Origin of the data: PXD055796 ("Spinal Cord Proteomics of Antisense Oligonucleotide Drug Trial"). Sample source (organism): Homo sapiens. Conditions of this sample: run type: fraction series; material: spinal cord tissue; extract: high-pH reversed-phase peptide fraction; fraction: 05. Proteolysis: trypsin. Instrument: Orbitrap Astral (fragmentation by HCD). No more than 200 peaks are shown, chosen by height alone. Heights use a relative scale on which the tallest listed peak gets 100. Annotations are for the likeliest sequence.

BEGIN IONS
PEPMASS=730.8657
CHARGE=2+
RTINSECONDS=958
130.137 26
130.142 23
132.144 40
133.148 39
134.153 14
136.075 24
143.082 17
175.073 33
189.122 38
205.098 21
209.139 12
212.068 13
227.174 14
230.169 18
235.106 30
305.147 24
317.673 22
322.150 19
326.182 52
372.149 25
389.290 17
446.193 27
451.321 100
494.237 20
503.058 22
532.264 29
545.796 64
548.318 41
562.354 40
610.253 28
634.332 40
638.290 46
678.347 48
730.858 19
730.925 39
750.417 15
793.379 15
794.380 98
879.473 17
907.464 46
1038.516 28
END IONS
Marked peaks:
  189.122 y2 +AV
  548.318 b2 +[TMTpro]-GW
  794.380 b4 +MD
  907.464 b5 +I
  1038.516 b6 +M
  879.473 a5
  136.075 immonium Y
  130.137 tag reporter
  130.142 tag reporter
  132.144 tag reporter
  133.148 tag reporter
  134.153 tag reporter
Best candidate: [TMTpro]-GWMDIMYAAV
Match probability: 0.99
Modified residues: a TMTpro tag on the N-terminus
Molecular formula: C61[13C]7H102N12[15N]2O17S2
Theoretical neutral mass: 1459.7164 Da
Precursor mass error: +0.3 ppm
Intensity explained: 33%
Cleavages seen: 5 of 9
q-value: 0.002
Order not shown by the fragments: G1-W2, M3-D4, Y7-A8, A9-V10